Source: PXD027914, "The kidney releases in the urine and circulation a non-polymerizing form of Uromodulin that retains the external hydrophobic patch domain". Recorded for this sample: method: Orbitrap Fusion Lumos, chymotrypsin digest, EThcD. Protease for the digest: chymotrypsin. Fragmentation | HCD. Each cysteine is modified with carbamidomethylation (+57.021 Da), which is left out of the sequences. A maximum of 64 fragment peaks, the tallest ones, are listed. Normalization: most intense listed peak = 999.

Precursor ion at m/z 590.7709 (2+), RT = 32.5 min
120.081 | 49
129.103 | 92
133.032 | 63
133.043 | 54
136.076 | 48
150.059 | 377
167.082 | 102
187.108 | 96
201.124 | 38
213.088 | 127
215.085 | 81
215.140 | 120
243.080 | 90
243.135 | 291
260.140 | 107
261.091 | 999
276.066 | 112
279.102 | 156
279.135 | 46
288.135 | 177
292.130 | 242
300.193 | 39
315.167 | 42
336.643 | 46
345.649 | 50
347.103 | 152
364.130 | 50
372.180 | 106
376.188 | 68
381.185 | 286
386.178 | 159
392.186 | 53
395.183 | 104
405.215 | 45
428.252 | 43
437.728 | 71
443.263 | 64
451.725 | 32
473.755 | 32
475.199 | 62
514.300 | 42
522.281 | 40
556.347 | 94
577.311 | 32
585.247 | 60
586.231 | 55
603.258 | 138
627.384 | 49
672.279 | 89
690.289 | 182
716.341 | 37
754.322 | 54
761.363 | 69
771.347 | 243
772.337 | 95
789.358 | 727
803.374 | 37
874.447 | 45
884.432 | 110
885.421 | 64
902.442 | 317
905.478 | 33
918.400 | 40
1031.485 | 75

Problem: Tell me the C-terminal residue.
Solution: Methionine (M).

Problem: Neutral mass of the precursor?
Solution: (m/z − 1.00728) × 2 = 1179.527 Da.

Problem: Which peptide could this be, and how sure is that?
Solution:
1) CDAKQSVIEM: confident

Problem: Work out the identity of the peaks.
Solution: 150.059 -> y1 +M | 279.102 -> y2 +E | 392.186 -> y3 +I | 905.478 -> y8 | 276.066 -> b2 +CD | 347.103 -> b3 +A | 475.199 -> b4 +K | 603.258 -> b5 +Q | 690.289 -> b6 +S | 345.649 -> b6²⁺ | 789.358 -> b7 +V | 395.183 -> b7²⁺ | 902.442 -> b8 +I | 451.725 -> b8²⁺ | 1031.485 -> b9 +E | 261.091 -> y2-H2O | 585.247 -> b5-H2O | 586.231 -> b5-NH3 | 672.279 -> b6-H2O | 336.643 -> b6-H2O²⁺ | 771.347 -> b7-H2O | 772.337 -> b7-NH3 | 386.178 -> b7-H2O²⁺ | 884.432 -> b8-H2O | 885.421 -> b8-NH3 | 133.043 -> a1 | 761.363 -> a7 | 874.447 -> a8 | 187.108 -> int(SV) | 215.140 -> int(IE-CO) | 243.135 -> int(IE) | 300.193 -> int(SVI) | 315.167 -> int(DAK) | 428.252 -> int(QSVI) | 443.263 -> int(KQSV)